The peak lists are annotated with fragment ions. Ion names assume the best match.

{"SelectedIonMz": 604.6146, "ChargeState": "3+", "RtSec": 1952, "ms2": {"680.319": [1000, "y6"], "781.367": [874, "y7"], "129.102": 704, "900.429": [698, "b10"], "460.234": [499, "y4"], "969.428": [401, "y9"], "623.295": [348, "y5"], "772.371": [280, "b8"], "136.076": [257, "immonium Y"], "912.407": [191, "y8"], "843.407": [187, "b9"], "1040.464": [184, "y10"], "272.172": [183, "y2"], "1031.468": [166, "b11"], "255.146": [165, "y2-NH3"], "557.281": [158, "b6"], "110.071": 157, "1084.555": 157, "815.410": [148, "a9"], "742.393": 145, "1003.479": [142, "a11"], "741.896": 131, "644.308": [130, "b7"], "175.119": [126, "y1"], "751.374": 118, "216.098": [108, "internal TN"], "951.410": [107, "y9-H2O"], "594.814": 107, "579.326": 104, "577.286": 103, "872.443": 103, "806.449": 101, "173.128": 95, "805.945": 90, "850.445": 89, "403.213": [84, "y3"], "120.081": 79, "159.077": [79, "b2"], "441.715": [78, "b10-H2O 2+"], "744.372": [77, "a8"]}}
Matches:
1) GTNRGASQAGMTGYGMPR (99%)
Formula: C72H118N26O25S2
Monoisotopic mass: 1810.8203 Da
Error: +0.9 ppm
Protein: Transgelin-2 (TAGLN2, P37802)
Neutral mass: 1810.822 Da

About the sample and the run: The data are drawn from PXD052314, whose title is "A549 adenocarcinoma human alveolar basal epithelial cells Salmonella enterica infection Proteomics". The study covers Escherichia coli and Homo sapiens. The sample: strain: A549; material: cells. No digest: the peptides were measured without adding a protease. Instrument = Orbitrap Exploris 480; fragmentation = HCD.